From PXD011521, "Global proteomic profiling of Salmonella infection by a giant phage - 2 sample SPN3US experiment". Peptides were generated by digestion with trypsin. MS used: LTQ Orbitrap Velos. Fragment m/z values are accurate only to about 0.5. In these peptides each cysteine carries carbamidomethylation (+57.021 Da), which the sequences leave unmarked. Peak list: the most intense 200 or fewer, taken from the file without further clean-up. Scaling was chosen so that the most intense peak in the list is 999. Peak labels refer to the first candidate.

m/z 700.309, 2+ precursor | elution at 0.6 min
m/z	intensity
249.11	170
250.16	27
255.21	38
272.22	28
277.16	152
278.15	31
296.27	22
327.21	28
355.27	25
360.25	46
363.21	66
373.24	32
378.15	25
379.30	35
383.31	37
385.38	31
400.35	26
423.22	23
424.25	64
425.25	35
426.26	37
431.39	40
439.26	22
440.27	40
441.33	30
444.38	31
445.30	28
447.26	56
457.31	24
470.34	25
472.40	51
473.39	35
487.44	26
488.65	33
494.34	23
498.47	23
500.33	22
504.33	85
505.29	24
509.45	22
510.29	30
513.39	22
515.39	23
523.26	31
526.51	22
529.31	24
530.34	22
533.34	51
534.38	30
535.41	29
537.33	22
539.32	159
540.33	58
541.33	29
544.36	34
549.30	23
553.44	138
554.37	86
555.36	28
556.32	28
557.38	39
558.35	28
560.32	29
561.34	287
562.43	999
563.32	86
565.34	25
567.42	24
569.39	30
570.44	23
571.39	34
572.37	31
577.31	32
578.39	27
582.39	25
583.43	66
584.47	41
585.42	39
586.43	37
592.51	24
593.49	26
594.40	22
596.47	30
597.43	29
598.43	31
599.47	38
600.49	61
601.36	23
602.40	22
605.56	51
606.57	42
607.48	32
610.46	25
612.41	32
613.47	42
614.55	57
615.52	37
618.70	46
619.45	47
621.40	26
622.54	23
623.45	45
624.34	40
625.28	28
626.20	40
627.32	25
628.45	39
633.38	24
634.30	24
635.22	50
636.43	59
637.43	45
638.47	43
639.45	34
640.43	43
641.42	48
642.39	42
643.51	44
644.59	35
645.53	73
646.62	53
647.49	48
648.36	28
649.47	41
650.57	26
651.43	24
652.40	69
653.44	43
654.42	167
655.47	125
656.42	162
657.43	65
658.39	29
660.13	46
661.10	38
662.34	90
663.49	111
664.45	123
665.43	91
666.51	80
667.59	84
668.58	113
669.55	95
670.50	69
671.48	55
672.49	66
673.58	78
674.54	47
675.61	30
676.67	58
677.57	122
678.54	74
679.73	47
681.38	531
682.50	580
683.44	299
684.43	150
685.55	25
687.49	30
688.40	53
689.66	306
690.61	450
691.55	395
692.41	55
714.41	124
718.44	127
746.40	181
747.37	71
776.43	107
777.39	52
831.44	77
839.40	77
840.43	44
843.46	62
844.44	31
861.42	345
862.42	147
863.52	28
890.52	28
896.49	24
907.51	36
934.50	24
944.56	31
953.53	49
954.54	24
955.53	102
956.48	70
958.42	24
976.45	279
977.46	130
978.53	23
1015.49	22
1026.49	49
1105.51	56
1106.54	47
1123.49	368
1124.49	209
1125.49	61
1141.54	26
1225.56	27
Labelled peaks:
360.25 → y3 +GQR
447.26 → y4 +S
504.33 → y5 +G
561.34 → y6 +G
746.40 → y8 +GQ
861.42 → y9 +N[Deamidated]
976.45 → y10 +D
1123.49 → y11 +F
562.43 → y11^2
277.16 → b2 +YI
424.25 → b3 +F
539.32 → b4 +D
654.42 → b5 +N[Deamidated]
839.40 → b7 +GQ
896.49 → b8 +G
953.53 → b9 +G
1225.56 → b12 +SGQ
843.46 → y9-H2O
1105.51 → y11-H2O
553.44 → y11-H2O^2
249.11 → a2
505.29 → y5 13C
540.33 → b4 13C
747.37 → y8 13C
840.43 → b7 13C
862.42 → y9 13C
954.54 → b9 13C
977.46 → y10 13C
1124.49 → y11 13C
Shortlist: {"YIFDN[Deamidated]GQGGSGQR": "90%", "YIFDNGQ[Deamidated]GGSGQR": "5%"}
Same sequence; the site is what is uncertain.
Modified residues: deamidation on N5
Bonds covered: 9 of 12
Neutral mass: 1398.603 Da